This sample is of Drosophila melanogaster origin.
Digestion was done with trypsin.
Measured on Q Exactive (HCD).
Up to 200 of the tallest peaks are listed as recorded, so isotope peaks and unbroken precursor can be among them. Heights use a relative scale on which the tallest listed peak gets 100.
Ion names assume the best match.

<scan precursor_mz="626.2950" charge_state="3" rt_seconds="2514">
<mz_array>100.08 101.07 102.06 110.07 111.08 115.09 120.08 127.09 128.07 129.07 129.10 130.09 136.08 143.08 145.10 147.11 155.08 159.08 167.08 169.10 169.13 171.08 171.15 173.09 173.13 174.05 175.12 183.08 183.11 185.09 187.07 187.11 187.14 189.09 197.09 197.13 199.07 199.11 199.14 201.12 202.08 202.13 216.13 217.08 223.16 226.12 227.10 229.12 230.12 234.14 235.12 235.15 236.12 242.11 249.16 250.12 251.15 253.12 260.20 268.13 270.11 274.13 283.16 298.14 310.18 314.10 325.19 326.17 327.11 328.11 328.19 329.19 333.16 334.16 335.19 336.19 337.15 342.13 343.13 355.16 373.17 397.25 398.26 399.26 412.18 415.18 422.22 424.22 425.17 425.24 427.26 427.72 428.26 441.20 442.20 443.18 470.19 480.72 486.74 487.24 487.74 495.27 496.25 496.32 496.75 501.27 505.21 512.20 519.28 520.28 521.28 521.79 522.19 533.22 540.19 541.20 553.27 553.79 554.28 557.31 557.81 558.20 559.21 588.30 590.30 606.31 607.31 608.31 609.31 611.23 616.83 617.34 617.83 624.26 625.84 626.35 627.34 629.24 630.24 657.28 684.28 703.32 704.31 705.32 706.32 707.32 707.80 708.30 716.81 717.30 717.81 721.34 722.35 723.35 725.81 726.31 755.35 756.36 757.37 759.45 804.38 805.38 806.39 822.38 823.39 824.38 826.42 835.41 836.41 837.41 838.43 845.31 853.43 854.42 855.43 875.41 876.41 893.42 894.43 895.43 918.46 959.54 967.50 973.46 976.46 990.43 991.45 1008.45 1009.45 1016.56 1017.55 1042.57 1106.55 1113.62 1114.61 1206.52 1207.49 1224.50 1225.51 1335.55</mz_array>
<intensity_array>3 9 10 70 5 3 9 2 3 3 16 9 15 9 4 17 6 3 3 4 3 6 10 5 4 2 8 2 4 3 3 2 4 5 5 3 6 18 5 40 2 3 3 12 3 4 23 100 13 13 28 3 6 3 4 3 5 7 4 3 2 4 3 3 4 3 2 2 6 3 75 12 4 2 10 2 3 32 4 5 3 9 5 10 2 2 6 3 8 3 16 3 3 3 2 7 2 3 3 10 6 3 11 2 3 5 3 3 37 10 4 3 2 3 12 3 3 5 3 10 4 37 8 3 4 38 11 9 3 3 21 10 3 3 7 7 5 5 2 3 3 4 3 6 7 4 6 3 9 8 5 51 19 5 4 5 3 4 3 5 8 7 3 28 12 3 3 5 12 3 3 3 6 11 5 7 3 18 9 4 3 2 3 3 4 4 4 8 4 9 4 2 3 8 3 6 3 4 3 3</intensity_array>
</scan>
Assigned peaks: y1 (147.11), y2 (234.14), y3 (335.19), y4 (422.22), y5 (519.28), y6 (606.31), y7 (721.34), y8 (822.38), y9 (893.42), y10 (1008.45), y14^2 (725.81), b2 (229.12), b3 (328.19), b4 (427.26), y1-H2O (129.10), y1-NH3 (130.09), y2-H2O (216.13), y5-H2O (501.27), y6-H2O (588.30), y7-H2O (703.32), y7-NH3 (704.31), y8-H2O (804.38), y9-H2O (875.41), y10-H2O (990.43), y12-H2O (1206.52), y12-NH3 (1207.49), y13-H2O (1335.55), y14-H2O^2 (716.81), b3-H2O (310.18), a2 (201.12), a4 (399.26), internal-AT-CO (145.10), internal-AT-H2O (155.08), internal-DA-CO (159.08), internal-SP-H2O (167.08), internal-VP-CO (169.13), internal-ST-H2O (171.08), internal-VV-CO (171.15), internal-AT (173.09), internal-SP (185.09), internal-DA (187.07), internal-ST (189.09), internal-VP (197.13), internal-DT-H2O (199.07), internal-PE-CO (199.11), internal-VV (199.14), internal-DT (217.08), internal-PE (227.10), internal-VPE (326.17), internal-PED (342.13), internal-SPST (373.17), internal-VPED (441.20), internal-PEDT (443.18), internal-PEDTD (558.20), internal-PEDTDA (629.24), immonium E (102.06), a2 isotope (202.13), b2 isotope (230.12), y2 isotope (235.15), b3 isotope (329.19), y3 isotope (336.19), internal-PED isotope (343.13), b4 isotope (428.26), y5 isotope (520.28), internal-PEDTD isotope (559.21), y6 isotope (607.31), internal-PEDTDA isotope (630.24), y7 isotope (722.35), y7 2nd isotope (723.35), y8-H2O isotope (805.38), y8-H2O 2nd isotope (806.39), y8 isotope (823.39), y9-H2O isotope (876.41), y9 isotope (894.43), y9 2nd isotope (895.43), y10 isotope (1009.45)
Best match: VEVVPEDTDATDSPSTSK
Certainty: 99%
Chemical formula: C77H125N19O35; Calculated mass: 1875.8585 Da; Matched intensity: 58%; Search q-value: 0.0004; From protein: Zinc finger protein 593 homolog (CG3224, Q9W3Y0); Protein positions: 134-151; Observed mass: 1875.863 Da; Residues the ladder does not order: V1-E2, P5-T8